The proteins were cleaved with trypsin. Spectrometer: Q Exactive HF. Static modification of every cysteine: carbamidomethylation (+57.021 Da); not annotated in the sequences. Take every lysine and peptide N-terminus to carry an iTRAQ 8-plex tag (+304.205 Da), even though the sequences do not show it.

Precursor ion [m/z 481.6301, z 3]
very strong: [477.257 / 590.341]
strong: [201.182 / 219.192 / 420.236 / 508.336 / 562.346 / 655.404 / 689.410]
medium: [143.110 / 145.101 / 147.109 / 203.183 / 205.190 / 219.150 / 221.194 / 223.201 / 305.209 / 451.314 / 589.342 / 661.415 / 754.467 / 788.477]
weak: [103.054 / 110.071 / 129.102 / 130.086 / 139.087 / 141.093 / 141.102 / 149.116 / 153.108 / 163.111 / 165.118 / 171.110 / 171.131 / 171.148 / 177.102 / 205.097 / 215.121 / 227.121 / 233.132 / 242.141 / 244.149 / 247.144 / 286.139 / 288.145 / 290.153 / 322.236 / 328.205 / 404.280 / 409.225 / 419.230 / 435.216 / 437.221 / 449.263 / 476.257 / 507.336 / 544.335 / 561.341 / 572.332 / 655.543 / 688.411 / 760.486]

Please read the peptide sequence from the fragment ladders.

Precursor: m/z 481.6301; charge: 3+; neutral mass: 1441.868 Da.

Stepping through the y ions from the C-terminus, beginning from water plus a proton (19.018):
y1 451.314: +432.296 = K(+304.21)
y2 508.336: +57.022 = G
y3 655.404: +147.068 = F
y4 754.467: +99.063 = V
From the last y ion to the whole peptide (MH+): 688.41 = a gap (residues unknown)

b ions in order from the N-terminus, measured from a proton (1.007):
b1 420.236: +419.229 = D with the terminal +304.21
b2 477.257: +57.021 = G
b3 590.341: +113.084 = L/I
b4 689.410: +99.069 = V
b5 788.477: +99.067 = V
How far from the last b ion to MH+ minus water? 636.39 = a gap (residues unknown)

Answer: the peptide is DGLVVFGK, with calculated mass 1441.875 Da. These steps cannot tell L from I.

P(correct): 99%
Ions assigned: {"171.110": "int. GL", "177.102": "int. FG-28", "205.097": "int. FG", "247.144": "int. VF", "305.209": "cleaved tag", "328.205": "y3^2", "420.236": "b1", "449.263": "a2", "451.314": "y1", "477.257": "b2", "508.336": "y2", "562.346": "a3", "572.332": "b3-18", "590.341": "b3", "655.404": "y3", "661.415": "a4", "689.410": "b4", "754.467": "y4", "760.486": "a5", "788.477": "b5"}